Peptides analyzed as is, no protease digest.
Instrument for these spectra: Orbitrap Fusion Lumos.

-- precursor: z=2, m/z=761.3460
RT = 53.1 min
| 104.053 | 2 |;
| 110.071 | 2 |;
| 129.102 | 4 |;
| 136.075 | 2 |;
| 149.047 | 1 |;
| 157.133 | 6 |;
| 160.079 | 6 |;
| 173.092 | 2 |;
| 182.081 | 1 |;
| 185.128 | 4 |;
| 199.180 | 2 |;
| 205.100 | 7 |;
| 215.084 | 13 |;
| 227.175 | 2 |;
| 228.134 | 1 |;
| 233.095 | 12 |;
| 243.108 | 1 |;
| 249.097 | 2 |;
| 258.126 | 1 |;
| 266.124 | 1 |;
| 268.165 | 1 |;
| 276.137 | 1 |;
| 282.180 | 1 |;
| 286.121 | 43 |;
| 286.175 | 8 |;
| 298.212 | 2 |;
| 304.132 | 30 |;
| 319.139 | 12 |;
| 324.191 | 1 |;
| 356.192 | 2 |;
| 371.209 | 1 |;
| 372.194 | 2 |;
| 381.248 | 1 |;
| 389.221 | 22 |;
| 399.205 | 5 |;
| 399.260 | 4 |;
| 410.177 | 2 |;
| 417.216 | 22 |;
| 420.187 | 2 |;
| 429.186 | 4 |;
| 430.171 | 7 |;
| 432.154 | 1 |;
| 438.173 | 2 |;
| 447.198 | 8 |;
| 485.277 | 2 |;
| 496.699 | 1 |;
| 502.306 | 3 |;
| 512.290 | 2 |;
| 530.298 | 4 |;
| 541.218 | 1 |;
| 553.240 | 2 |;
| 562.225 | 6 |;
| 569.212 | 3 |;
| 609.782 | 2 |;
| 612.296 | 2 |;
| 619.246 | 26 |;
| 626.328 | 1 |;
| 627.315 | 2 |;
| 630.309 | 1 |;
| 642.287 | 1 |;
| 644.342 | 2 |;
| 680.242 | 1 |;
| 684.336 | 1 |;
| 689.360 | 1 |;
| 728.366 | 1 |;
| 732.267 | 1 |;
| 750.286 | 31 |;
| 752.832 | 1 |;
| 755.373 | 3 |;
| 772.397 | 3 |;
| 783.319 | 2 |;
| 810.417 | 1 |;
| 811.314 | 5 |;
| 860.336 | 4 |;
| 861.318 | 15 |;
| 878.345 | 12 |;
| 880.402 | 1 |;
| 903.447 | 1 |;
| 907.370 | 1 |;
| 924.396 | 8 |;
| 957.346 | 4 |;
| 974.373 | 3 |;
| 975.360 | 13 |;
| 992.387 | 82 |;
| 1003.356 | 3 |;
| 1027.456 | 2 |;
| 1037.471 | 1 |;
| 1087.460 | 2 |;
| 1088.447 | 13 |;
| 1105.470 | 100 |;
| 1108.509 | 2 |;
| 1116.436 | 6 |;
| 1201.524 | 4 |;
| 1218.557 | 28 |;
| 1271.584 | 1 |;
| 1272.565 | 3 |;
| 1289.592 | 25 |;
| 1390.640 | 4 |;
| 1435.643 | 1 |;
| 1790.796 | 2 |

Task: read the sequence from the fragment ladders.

Given a precursor m/z of 761.3460 and a charge of 2+, the neutral mass equals 1520.677 Da.

y series, read from the C-terminus, starting from water plus a proton (19.018):
y1 182.081: +163.063 = Y
y2 319.139: +137.058 = H
y3 447.198: +128.059 = Q
y4 562.225: +115.027 = D
y5 619.246: +57.021 = G
y6 750.286: +131.040 = M
y7 878.345: +128.059 = Q
y8 992.387: +114.042 = N
y9 1105.470: +113.083 = L/I
y10 1218.557: +113.087 = L/I
y11 1289.592: +71.035 = A
y12 1390.640: +101.048 = T
Last y -> MH+ (whole peptide): 131.04 = M

b ions read from the N-terminal end; the starting point is a proton (1.007):
b2 233.095: +232.088 = a gap that fits M + T (order open)
b3 304.132: +71.037 = A
b4 417.216: +113.084 = L/I
b5 530.298: +113.082 = L/I
b6 644.342: +114.044 = N
b7 772.397: +128.055 = Q
b8 903.447: +131.050 = M

Record: peptide MTAILNQMGDQHY, matched; mass 1520.675 Da, calculated. These steps cannot tell L from I.

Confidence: very strong
Fragment annotation:
* 182.08 = y1
* 319.14 = y2
* 447.20 = y3
* 562.23 = y4
* 619.25 = y5
* 750.29 = y6
* 878.35 = y7
* 992.39 = y8
* 496.70 = y8²⁺
* 1105.47 = y9
* 553.24 = y9²⁺
* 1218.56 = y10
* 609.78 = y10²⁺
* 1289.59 = y11
* 1390.64 = y12
* 233.10 = b2
* 304.13 = b3
* 417.22 = b4
* 530.30 = b5
* 644.34 = b6
* 772.40 = b7
* 903.45 = b8
* 429.19 = y3-H2O
* 430.17 = y3-NH3
* 860.34 = y7-H2O
* 861.32 = y7-NH3
* 974.37 = y8-H2O
* 975.36 = y8-NH3
* 1087.46 = y9-H2O
* 1088.45 = y9-NH3
* 1201.52 = y10-NH3
* 1271.58 = y11-H2O
* 1272.57 = y11-NH3
* 215.08 = b2-H2O
* 286.12 = b3-H2O
* 399.21 = b4-H2O
* 512.29 = b5-H2O
* 626.33 = b6-H2O
* 627.32 = b6-NH3
* 755.37 = b7-NH3
* 205.10 = a2
* 276.14 = a3
* 389.22 = a4
* 502.31 = a5
* 752.83 = p-NH3²⁺
* 157.13 = int AI-CO
* 173.09 = int TA
* 185.13 = int AI
* 199.18 = int IL-CO
* 227.18 = int IL
* 228.13 = int LN
* 243.11 = int NQ
* 266.12 = int QH
* 268.17 = int TAI-H2O
* 286.18 = int TAI
* 298.21 = int AIL
* 356.19 = int LNQ
* 399.26 = int TAIL
* 432.15 = int QMGD
* 438.17 = int GDQH
* 104.05 = imm(M)
* 110.07 = imm(H)
* 136.08 = imm(Y)